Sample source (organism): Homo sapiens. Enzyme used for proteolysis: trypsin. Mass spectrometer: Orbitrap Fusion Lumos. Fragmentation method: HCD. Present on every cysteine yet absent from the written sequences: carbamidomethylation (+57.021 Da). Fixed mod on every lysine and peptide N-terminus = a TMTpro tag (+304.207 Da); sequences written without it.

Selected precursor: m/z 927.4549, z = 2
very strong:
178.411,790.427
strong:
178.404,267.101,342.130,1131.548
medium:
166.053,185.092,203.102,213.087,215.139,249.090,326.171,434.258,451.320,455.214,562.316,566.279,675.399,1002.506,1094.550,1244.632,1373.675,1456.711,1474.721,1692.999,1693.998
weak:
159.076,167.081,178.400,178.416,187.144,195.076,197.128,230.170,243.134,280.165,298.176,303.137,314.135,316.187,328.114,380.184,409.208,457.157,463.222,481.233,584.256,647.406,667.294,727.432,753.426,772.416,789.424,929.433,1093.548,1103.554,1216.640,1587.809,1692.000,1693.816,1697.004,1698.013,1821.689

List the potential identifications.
{"EQLDPDELETITM(ox)": "high"}

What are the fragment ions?
  790.43 b4
  267.10 y2
  1131.55 b7
  342.13 internal PDE
  1002.51 b6
  675.40 b3
  166.05 y1
  213.09 internal DP
  1456.71 b10-H2O
  1373.68 b9
  562.32 b2
  1244.63 b8
  203.10 y2-CH4SO
  326.17 internal LDP
  434.26 b1
  249.09 y2-H2O
  455.21 internal PDEL
  185.09 internal DP-CO
  1474.72 b10
  215.14 internal TI
  457.16 internal DPDE
  584.26 internal PDELE
  243.13 internal EL
  647.41 a3
  772.42 b4-H2O
  481.23 y4
  316.19 y3-CH4SO
  1587.81 b11
  463.22 y4-H2O
  1216.64 a8
  328.11 internal DPD
  1103.55 a7
  187.14 internal TI-CO
  197.13 internal TI-H2O
  380.18 y3